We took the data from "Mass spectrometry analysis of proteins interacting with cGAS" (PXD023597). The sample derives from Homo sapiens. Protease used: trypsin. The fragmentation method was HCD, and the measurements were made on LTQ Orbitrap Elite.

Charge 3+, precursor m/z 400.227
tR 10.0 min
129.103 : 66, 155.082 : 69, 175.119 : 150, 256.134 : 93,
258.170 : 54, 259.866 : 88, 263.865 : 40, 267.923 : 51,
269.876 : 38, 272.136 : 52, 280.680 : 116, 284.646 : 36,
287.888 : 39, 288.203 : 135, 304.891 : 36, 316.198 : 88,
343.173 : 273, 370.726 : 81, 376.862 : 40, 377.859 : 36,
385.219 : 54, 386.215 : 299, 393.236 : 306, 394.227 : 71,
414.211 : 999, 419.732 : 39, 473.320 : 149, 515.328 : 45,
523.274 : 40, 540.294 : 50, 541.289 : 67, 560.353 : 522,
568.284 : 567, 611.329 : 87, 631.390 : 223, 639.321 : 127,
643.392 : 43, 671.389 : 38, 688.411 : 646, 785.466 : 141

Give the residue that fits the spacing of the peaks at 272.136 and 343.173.
The separation is 71.037, consistent with alanine (A) at residue mass 71.037.

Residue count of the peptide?
It contains 11 residues.

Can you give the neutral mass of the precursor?
Result 1197.659 Da; calc: (m/z − 1.00728) × 3.

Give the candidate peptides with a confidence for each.
RDAAPGASK[Carbamidomethyl]LR - probable, 90%

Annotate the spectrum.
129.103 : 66 [?], 155.082 : 69 [internal PG], 175.119 : 150 [y1], 256.134 : 93 [b5^2],
258.170 : 54 [?], 259.866 : 88 [?], 263.865 : 40 [?], 267.923 : 51 [?],
269.876 : 38 [?], 272.136 : 52 [b2], 280.680 : 116 [y4^2], 284.646 : 36 [b6^2],
287.888 : 39 [?], 288.203 : 135 [y2], 304.891 : 36 [?], 316.198 : 88 [y5^2],
343.173 : 273 [b3], 370.726 : 81 [?], 376.862 : 40 [?], 377.859 : 36 [?],
385.219 : 54 [?], 386.215 : 299 [a4], 393.236 : 306 [y7^2], 394.227 : 71 [prec-H2O^3],
414.211 : 999 [b4], 419.732 : 39 [?], 473.320 : 149 [y3], 515.328 : 45 [?],
523.274 : 40 [?], 540.294 : 50 [?], 541.289 : 67 [?], 560.353 : 522 [y4],
568.284 : 567 [b6], 611.329 : 87 [a7], 631.390 : 223 [y5], 639.321 : 127 [b7],
643.392 : 43 [?], 671.389 : 38 [y6-NH3], 688.411 : 646 [y6], 785.466 : 141 [y7]

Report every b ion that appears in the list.
b2, b3, b4, b5, b6 and b7.